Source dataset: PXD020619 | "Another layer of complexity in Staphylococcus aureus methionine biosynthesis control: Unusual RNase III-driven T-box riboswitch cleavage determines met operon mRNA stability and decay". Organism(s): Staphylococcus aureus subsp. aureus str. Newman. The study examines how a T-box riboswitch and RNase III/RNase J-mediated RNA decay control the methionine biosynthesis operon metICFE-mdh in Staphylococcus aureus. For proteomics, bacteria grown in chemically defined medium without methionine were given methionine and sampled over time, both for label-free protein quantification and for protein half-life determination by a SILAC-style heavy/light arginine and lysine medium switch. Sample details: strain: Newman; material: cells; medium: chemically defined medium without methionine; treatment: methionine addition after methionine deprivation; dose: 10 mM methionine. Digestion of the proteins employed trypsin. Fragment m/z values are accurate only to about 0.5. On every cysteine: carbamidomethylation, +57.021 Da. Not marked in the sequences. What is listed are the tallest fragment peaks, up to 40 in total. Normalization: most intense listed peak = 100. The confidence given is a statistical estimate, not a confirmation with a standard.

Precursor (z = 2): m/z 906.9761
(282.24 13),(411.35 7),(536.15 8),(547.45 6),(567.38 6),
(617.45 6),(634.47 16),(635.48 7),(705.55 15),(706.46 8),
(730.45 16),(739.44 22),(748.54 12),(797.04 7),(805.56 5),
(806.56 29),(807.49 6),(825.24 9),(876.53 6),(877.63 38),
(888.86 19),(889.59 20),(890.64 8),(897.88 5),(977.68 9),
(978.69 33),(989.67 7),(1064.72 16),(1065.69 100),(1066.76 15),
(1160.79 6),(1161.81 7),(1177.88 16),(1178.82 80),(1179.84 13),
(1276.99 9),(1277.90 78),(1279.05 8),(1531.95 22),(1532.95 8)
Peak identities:
ion	m/z
y2	282.24
y3	411.35
y4	547.45
y5	634.47
y6	705.55
y7	806.56
y8	877.63
y9	978.69
y10	1065.69
y11	1178.82
y12	1277.90
y14++	739.44
y15++	797.04
b6	635.48
b7	748.54
b15	1531.95
y11-H2O	1160.79
b7-H2O	730.45
b10-H2O	989.67
y6 iso1	706.46
y7 iso1	807.49
y10 iso1	1066.76
y11 iso1	1179.84
y12 iso1	1279.05
b15 iso1	1532.95
Rank 1: YGDTVVLSTATASK(+8)EPR(+10), very strong
PTMs: a heavy SILAC label on K14 and a heavy SILAC label on R17
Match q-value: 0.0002
Precursor neutral mass: 1811.938 Da